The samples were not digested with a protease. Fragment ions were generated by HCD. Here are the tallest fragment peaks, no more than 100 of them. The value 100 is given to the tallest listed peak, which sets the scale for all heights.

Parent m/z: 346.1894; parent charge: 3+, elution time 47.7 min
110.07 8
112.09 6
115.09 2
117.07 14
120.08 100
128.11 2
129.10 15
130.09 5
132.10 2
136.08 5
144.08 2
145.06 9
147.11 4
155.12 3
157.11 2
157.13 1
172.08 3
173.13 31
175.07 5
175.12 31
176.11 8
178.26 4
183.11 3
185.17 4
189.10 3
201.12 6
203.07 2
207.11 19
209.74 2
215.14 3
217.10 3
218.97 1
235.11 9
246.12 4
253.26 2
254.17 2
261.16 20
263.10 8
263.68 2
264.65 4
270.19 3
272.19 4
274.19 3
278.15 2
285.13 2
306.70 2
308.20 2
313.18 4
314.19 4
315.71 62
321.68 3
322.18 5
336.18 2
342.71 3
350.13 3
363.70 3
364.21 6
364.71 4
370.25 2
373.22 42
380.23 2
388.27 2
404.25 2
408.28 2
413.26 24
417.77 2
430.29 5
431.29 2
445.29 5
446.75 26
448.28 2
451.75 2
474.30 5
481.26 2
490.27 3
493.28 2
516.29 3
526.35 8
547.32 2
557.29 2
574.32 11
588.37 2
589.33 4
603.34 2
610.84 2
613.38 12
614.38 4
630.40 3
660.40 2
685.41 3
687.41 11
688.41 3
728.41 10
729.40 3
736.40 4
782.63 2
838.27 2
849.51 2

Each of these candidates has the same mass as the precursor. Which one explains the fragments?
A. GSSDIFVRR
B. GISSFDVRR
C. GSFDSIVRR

C fits best.

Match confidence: confident, 99%
Peak labels: 175.12: y_1, 430.29: y_3, 272.19: y_4++, 630.40: y_5, 315.71: y_5++, 373.22: y_6++, 446.75: y_7++, 490.27: y_8++, 145.06: b_2, 157.11: y_1-H2O, 314.19: y_2-NH3, 413.26: y_3-NH3, 526.35: y_4-NH3, 263.68: y_4-NH3++, 613.38: y_5-NH3, 306.70: y_5-H2O++, 728.41: y_6-NH3, 364.21: y_6-H2O++, 364.71: y_6-NH3++, 481.26: y_8-H2O++, 117.07: a_2, 173.13: int. SI-CO, 175.07: int. DS-CO, 183.11: int. SI-H2O, 201.12: int. SI, 203.07: int. DS, 207.11: int. SF-CO, 217.10: int. SF-H2O, 235.11: int. SF, 263.10: int. FD, 350.13: int. SFD, 112.09: R-NH3 immonium, 120.08: F immonium